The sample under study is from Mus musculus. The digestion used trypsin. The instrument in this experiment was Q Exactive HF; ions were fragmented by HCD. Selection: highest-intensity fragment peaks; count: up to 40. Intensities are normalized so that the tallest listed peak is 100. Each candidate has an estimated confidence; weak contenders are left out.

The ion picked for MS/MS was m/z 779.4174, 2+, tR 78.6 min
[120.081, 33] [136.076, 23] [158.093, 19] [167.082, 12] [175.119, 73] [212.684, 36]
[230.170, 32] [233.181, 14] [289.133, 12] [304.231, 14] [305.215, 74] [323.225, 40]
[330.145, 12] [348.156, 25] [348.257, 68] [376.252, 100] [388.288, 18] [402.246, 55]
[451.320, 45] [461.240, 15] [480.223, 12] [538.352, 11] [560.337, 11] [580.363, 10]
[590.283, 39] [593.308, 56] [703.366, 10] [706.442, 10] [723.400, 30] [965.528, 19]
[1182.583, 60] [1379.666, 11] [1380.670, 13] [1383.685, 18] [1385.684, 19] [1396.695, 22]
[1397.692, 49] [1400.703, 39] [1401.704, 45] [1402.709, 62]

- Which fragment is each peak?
  - 175.119: y1 +R
- 480.223: y4 +SSM
- 593.308: y5 +I
- 1182.583: y10
- 376.252: b1 +(tmtpro)-A
- 560.337: b3 +PS
- 723.400: b4 +Y
- 965.528: b6 +LE
- 158.093: y1-NH3
- 289.133: y2-NH3
- 348.257: a1
- 330.145: int PSY-H2O
- 348.156: int PSY
- 461.240: int PSYL
- 590.283: int PSYLE
- 703.366: int PSYLEI
- 136.076: Y immonium
- 305.215: cleaved tag

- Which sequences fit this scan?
  (tmtpro)-APSYLEISSMR, 0.99

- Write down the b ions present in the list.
  b1, b3, b4 and b6.

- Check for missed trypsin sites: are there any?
  Zero.